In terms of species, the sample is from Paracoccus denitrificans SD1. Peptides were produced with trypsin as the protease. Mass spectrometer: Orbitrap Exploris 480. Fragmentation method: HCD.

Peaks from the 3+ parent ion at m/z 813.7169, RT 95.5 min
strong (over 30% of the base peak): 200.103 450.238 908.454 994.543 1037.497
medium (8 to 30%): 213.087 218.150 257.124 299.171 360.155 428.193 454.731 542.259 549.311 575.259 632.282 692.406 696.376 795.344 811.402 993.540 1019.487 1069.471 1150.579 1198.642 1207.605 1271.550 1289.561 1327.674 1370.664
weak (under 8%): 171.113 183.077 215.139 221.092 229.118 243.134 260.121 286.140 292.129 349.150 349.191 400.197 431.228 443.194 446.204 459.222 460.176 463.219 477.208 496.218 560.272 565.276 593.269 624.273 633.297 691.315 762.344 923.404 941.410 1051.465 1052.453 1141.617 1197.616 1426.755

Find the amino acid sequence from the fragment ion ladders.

With m/z 813.7169 and charge 3+, the precursor has a neutral mass of 2438.129 Da.

y ions: C-terminus first, starting mass water plus a proton (19.018):
y2 218.150: +199.132 = tentatively A + K, order unknown
y3 349.191: +131.041 = M
y4 450.238: +101.047 = T
y5 549.311: +99.073 = V
y6 696.376: +147.065 = F
y7 811.402: +115.026 = D
y8 908.454: +97.052 = P
y9 1037.497: +129.043 = E
y10 1150.579: +113.082 = L/I
y11 1207.605: +57.026 = G
y12 1370.664: +163.059 = Y
Interval from the last y ion to the full peptide (MH+): 1068.47 = a gap (residues unknown)

We read the b series from the N-terminus, starting from a proton (1.007):
b 260.121: +259.114 = tentatively C + R, or M + Q, order unknown
b 446.204: +186.083 = W
b 593.269: +147.065 = F
b 941.410: +348.141 = a gap (residues unknown)
b 1069.471: +128.061 = Q
b 1289.561: +220.090 = tentatively G + Y, order unknown

From these steps alone: <259.114>WF<348.141>QYGLEPDFVTM<199.132>. L stands for leucine or isoleucine, which have the same mass.

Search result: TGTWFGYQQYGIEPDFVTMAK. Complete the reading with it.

TGT weighs 259.117, for the gap of 259.114.
GYQ weighs 348.143, for the gap of 348.141.
AK weighs 199.132, for the gap of 199.132.
Peptide mass: 2438.125 Da (calculated).

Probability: 99%
What each peak is: internal GI (171.113), internal PD (213.087), internal IE-CO (215.139), y_2 (218.150), internal GY (221.092), internal IE (243.134), internal QQ (257.124), b_3 (260.121), internal YQ (292.129), internal GYQ (349.150), y_3 (349.191), internal PDF (360.155), b_4-H2O (428.193), b_4 (446.204), y_4 (450.238), y_8++ (454.731), internal PDFV (459.222), internal YGIE (463.219), internal GYQQ (477.208), internal FGYQ (496.218), y_5 (549.311), internal PDFVT (560.272), a_5 (565.276), b_5-H2O (575.259), b_5 (593.269), b_6-H2O (632.282), internal PDFVTM (691.315), y_6 (696.376), b_7-H2O (795.344), y_7 (811.402), y_8 (908.454), b_8-H2O (923.404), b_8 (941.410), y_9-H2O (1019.487), y_9 (1037.497), b_9-H2O (1051.465), b_9-NH3 (1052.453), b_9 (1069.471), y_10 (1150.579), y_11 (1207.605), b_11-H2O (1271.550), b_11 (1289.561), y_12 (1370.664)